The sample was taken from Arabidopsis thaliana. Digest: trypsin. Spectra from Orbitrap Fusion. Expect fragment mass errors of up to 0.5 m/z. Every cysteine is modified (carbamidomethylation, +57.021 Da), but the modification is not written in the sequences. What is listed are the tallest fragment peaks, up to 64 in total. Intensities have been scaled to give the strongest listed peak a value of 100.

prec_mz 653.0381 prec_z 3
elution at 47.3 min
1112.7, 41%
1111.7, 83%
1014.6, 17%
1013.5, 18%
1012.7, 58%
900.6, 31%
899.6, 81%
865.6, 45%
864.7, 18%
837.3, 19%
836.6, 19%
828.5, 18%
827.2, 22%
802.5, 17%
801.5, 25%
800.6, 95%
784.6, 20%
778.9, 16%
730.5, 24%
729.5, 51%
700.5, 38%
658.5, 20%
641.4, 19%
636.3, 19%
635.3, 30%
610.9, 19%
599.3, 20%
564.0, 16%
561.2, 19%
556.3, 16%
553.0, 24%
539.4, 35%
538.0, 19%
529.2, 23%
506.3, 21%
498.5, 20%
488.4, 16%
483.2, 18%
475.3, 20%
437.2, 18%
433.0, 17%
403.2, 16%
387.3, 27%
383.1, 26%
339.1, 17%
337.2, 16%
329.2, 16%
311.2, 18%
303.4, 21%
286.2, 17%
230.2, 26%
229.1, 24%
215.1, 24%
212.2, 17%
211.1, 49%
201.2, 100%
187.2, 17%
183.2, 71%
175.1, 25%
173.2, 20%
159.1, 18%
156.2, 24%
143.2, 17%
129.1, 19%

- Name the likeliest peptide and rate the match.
  1. EVGDGTTSVVIVAAELLKR (0.99)

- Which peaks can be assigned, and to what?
  175.1: y1
201.2: a2
211.1: b2-H2O
229.1: b2
286.2: b3 or y2-NH3
556.3: y10^2
641.4: y5-NH3 or b14-H2O^2
658.5: y5
729.5: y6
730.5: y6+i
778.9: y15^2
800.6: y7
801.5: y7+i
836.6: y16^2
899.6: y8
900.6: y8+i
1012.7: y9
1013.5: y9+i
1111.7: y10
1112.7: y10+i